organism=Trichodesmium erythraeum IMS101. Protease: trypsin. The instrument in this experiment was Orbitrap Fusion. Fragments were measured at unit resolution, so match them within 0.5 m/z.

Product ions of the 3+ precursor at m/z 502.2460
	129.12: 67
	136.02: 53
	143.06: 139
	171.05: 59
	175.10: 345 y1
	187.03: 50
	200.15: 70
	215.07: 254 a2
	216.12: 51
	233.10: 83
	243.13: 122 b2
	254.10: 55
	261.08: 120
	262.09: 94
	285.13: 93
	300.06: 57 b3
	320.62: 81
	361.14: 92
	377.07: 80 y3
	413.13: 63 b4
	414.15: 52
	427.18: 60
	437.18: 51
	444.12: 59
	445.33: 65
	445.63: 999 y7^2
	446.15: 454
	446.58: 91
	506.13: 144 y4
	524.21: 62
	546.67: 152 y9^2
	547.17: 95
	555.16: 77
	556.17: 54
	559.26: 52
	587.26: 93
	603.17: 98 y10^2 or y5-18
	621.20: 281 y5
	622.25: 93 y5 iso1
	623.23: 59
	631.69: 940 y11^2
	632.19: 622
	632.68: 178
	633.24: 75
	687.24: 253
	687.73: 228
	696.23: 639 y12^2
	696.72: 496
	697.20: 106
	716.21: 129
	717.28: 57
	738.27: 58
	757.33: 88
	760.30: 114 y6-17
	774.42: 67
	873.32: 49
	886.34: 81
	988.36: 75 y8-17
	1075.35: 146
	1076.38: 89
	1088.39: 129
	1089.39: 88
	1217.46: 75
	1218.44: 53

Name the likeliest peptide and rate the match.
1) IEGISDIRDESDR | 0.99

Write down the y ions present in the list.
y1, y3, y4, y5, y7, y9, y11 and y12.

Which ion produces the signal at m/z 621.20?
m/z 621.20 = y5; the last 5 residues (DESDR), charge 1+.